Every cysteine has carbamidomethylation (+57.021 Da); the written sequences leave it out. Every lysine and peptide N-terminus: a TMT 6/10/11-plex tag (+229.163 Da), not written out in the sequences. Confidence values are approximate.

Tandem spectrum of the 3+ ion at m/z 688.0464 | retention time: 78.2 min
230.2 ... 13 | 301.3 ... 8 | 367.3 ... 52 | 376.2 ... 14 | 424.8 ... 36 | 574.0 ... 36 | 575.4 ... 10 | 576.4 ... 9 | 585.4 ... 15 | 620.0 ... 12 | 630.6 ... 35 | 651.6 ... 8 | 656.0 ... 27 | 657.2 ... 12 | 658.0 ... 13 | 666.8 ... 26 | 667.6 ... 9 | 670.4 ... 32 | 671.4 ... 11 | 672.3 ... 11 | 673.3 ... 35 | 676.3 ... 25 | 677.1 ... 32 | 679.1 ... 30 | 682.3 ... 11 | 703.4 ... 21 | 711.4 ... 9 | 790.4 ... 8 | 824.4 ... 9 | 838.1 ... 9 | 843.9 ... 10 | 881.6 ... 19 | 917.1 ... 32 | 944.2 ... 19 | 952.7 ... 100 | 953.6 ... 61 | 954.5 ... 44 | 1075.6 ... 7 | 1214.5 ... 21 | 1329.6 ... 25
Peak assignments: 376.2 = y1 +K; 367.3 = y2^2+ +K; 424.8 = y3^2+ +D; 620.0 = y6^2+ +FQD; 676.3 = y7^2+ +I; 838.1 = y9^2+ +YC; 881.6 = y10^2+ +S; 301.3 = b1 +A; 711.4 = b4 +SYC; 824.4 = b5 +I; 1214.5 = b8 +FQD; 1329.6 = b9 +D; 843.9 = b10^2+ +K; 682.3 = precursor-H2O^3+
Call: ASYCIFQDDKK [secure, 99%]
Modifications: only the fixed ones; Chemical formula: C84[13C]12H151N18[15N]3O26S; Theoretical neutral mass: 2061.1173 Da; Precursor mass error: +0.0 ppm; Share of listed intensity explained: 28%; Bond coverage: 7 of 10; Organism: Homo sapiens; Order taken from the database: Y3-C4, F6-D8

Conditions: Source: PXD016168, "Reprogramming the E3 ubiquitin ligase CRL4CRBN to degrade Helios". The sample was sourced from Homo sapiens. Sample details: run type: fraction series; strain: Jurkat; material: cells; health: T-cell acute lymphoblastic leukemia cell line; time: 4 hours; tmt channels: vehicle (DMSO) x3, ALV1 1 µM, ALV2 1 µM; fraction: 9. The protease used was trypsin. Instrument = Orbitrap Fusion Lumos; fragmentation = CID. Fragment masses are of low resolution, good to about 0.5 m/z.